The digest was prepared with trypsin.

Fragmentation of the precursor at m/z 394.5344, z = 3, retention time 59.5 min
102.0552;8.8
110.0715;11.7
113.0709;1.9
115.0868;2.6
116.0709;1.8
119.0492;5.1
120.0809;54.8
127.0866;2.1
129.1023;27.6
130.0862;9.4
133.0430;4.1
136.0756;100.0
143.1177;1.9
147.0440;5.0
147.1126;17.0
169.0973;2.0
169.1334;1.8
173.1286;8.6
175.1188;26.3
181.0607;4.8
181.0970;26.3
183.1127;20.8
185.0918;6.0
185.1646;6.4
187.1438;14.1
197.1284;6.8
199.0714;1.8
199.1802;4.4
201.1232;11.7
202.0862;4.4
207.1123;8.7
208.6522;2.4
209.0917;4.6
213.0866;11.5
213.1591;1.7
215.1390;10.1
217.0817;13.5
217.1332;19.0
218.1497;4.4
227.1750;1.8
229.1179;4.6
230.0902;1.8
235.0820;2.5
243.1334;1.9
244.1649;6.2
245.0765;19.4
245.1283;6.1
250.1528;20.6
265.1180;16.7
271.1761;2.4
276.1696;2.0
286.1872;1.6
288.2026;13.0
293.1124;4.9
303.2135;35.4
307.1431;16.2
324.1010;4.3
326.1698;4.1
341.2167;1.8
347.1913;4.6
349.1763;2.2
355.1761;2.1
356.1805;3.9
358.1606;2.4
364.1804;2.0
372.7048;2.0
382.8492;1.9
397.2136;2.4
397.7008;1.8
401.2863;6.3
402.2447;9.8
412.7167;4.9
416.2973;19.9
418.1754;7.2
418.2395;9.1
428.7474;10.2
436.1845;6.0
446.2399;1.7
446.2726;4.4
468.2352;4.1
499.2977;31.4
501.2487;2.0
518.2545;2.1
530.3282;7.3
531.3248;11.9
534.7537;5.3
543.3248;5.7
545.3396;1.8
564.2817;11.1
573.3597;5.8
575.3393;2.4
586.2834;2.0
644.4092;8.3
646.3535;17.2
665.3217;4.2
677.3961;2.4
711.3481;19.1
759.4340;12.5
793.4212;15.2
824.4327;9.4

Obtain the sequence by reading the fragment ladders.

Neutral precursor mass: 1180.581 Da, from m/z 394.5344 at charge 3+.

y series from the C-terminal end, starting value H2O + H+ (19.018):
y1 147.1126: +128.0948 = K
y2 307.1431: +160.0305 = C(+57.02)
y3 436.1845: +129.0414 = E
y4 564.2817: +128.0972 = K
y5 711.3481: +147.0664 = F
y6 824.4327: +113.0846 = L/I
From: last y ion; to: whole peptide (MH+); difference: 357.16 = an unresolved gap

b series | from N-terminus | start H+ (1.007):
b2 229.1179: +228.1106 = a gap, perhaps D + L/I, or E + V, or M + P
b3 358.1606: +129.0427 = E

Combined: (228.1106 Da)ELFKEC[Carbamidomethyl]K. These steps give only the mass of each gap. Any L could be I.

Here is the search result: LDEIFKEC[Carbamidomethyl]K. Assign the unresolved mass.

LD weighs 228.111, for the gap of 228.1106.
Calculated mass 1180.580 Da; observed 1180.581 Da.

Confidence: 99%
Explained peaks: 102.0552 [immonium E], 120.0809 [immonium F], 129.1023 [y1-H2O], 130.0862 [y1-NH3], 133.0430 [immonium C(cam)], 147.1126 [y1], 201.1232 [a2], 229.1179 [b2], 307.1431 [y2], 356.1805 [y5^2+], 358.1606 [b3], 412.7167 [y6^2+], 418.1754 [y3-H2O], 436.1845 [y3], 468.2352 [y7-H2O^2+], 534.7537 [y8^2+], 564.2817 [y4], 711.3481 [y5], 824.4327 [y6]